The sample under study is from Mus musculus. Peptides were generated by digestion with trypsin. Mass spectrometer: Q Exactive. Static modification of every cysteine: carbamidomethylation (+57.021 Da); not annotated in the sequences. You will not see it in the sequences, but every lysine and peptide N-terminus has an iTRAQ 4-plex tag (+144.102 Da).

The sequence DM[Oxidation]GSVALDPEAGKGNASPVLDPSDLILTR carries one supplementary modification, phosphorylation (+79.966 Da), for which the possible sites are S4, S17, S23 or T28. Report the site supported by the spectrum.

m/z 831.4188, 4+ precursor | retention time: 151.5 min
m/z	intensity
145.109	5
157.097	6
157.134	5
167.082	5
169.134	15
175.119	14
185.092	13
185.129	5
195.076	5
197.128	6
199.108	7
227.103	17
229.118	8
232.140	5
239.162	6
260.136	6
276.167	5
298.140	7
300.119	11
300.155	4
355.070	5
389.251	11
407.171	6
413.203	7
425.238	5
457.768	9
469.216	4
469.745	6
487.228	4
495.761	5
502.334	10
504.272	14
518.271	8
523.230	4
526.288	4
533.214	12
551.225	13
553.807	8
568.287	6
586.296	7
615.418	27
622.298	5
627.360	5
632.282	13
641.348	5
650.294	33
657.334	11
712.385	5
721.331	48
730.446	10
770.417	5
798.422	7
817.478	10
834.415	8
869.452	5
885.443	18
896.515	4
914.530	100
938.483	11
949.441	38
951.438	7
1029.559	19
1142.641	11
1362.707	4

DM[Oxidation]GSVALDPEAGKGNAS[Phospho]PVLDPSDLILTR, modified at S17. The assignment to S17 agrees with y8 at 914.530, y9 at 1029.559 and y10 at 1142.641, while the assignment to S23 does not. Agreement with y5 at 615.418, y8 at 914.530 and y9 at 1029.559 is found for S17 but not for T28. b4 at 551.225, b5 at 650.294 and b6 at 721.331: consistent with S17, not with S4.

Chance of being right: 0.99
Peak identities:
intact tag 145.109
internal PS-CO 157.097
internal AL-CO 157.134
internal PS-H2O 167.082
internal PV-CO 169.134
y1 175.119
internal PS 185.092
internal AL 185.129
internal PV 197.128
internal PE-CO 199.108
internal PE 227.103
internal LD 229.118
a1 232.140
b1 260.136
y2 276.167
internal PEA 298.140
internal DPS 300.119
internal ALD 300.155
y3 389.251
b2 407.171
internal LDPS 413.203
internal PVLD 425.238
y8++ 457.768
b4-CH4SO 487.228
y4 502.334
a4 523.230
internal PSDLI 526.288
b4-H2O 533.214
b4 551.225
b5-CH4SO 586.296
y5 615.418
a5 622.298
internal PEAGK 627.360
b5-H2O 632.282
b5 650.294
b6-CH4SO 657.334
b6 721.331
y6 730.446
b7-CH4SO 770.417
y7 817.478
b7 834.415
b8-CH4SO 885.443
y8-H2O 896.515
y8 914.530
b8 949.441
y9 1029.559
y10 1142.641